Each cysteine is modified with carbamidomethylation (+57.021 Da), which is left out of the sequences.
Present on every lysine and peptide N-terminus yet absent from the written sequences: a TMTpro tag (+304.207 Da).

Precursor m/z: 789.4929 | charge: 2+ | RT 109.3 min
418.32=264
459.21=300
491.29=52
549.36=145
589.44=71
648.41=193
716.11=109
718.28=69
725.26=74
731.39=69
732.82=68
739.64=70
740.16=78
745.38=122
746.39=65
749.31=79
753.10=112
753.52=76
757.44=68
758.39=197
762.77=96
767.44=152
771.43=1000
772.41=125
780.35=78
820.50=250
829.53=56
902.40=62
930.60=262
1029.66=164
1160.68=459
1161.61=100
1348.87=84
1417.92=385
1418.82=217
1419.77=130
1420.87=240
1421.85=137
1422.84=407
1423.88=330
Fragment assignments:
758.39 → y6
829.53 → y7 +A
930.60 → y8 +T
1029.66 → y9 +V
1160.68 → y10 +M
418.32 → b1 +L
549.36 → b2 +M
648.41 → b3 +V
820.50 → b5 +TA
731.39 → b4-H2O
1161.61 → y10 isotope
Best candidate: LMVTAPFLLLR 99%
Mods: only the fixed ones
Theoretical neutral mass: 1576.9699 Da
Matched intensity: 31%
Cleavages seen: 5 of 10
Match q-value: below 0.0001
From protein: D-beta-hydroxybutyrate dehydrogenase (KY5_6970, A0A291QK91)
Position in protein: 128-138
Organism: Streptomyces formicae
Precursor neutral mass: 1576.971 Da
Residues the ladder does not order: P6-R11

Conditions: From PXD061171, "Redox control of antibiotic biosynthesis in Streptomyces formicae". Species of origin: Streptomyces formicae. Biomass from SFM agar (5 days, cellophane) lysed in SDS, chloroform/methanol precipitation, trypsin digestion in SDC, TMT16plex labelling, pooled, high-pH reversed-phase fractionation, LC-MS/MS on Orbitrap Eclipse. Recorded for this sample: material: whole-cell biomass; medium: SFM agar; time: 5 days growth. Protease for the digest: trypsin. The peptide ions were fragmented by CID; the mass spectrometer was Orbitrap Eclipse. The fragment scans are low resolution (about ±0.5 m/z).